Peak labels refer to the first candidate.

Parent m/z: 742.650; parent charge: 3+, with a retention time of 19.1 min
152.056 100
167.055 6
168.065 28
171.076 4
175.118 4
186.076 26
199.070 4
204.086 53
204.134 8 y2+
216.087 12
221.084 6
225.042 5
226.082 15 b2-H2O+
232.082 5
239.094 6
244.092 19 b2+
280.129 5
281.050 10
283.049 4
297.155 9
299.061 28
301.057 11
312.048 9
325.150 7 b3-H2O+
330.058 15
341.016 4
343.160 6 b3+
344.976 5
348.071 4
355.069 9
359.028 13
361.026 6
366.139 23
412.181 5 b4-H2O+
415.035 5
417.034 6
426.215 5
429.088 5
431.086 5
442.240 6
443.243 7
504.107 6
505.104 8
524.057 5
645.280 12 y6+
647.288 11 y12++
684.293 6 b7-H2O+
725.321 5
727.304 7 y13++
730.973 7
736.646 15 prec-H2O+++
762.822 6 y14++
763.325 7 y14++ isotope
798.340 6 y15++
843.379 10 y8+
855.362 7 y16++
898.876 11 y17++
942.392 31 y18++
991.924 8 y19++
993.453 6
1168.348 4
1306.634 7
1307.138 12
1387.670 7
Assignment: ENVSSNAAC[+57.0215]PDHTPTPNDDGK 99%
Modifications: carbamidomethylation on C9; Formula: C88H136N28O38S; Explained intensity: 28%; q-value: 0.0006; Neutral mass: 2224.928 Da; Order not shown by the fragments: E1-N2, P10-T13, P14-T15, P16-D19, G20-K21

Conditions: enzyme=trypsin. The data were collected using HCD fragmentation.